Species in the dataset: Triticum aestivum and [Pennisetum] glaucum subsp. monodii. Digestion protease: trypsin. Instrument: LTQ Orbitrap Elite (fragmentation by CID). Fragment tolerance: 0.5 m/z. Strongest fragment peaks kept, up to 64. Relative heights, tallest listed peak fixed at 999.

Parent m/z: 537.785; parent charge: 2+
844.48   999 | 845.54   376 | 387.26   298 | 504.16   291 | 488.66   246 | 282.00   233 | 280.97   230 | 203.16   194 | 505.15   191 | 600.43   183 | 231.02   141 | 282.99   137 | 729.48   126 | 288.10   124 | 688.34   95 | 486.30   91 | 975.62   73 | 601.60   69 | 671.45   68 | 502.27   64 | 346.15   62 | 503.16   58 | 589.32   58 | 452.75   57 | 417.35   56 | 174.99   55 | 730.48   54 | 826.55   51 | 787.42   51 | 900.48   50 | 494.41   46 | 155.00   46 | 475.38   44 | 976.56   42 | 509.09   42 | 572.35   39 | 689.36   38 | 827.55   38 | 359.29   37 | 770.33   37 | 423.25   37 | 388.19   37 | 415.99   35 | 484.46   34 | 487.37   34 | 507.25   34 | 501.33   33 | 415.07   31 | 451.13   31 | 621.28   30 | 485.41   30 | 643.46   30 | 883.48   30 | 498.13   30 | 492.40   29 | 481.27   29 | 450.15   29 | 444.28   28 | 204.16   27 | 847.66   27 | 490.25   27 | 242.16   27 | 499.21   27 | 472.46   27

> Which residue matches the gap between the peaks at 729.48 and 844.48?
For a gap of 115.00, the match is aspartate (D), with residue mass 115.03.

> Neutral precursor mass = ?
1073.555 Da = 2 × (m/z − 1.00728).

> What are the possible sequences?
  VMDENVVIR - 99%

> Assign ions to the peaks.
- 203.16: a2
- 231.02: b2
- 288.10: y2
- 346.15: b3
- 387.26: y3
- 388.19: y3 13C
- 486.30: y4
- 487.37: y4 13C
- 488.66: y8++
- 589.32: b5
- 600.43: y5
- 601.60: y5 13C
- 688.34: b6
- 689.36: b6 13C
- 729.48: y6
- 730.48: y6 13C
- 770.33: b7-NH3
- 787.42: b7
- 826.55: y7-H2O
- 844.48: y7
- 845.54: y7 13C
- 883.48: b8-NH3
- 900.48: b8

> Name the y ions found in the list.
y2, y3, y4, y5, y6, y7 and y8.

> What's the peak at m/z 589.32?
Ion: b5. m/z: 589.32. Corresponds to the first 5 residues (VMDEN), charge 1+.

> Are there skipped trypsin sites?
No missed sites.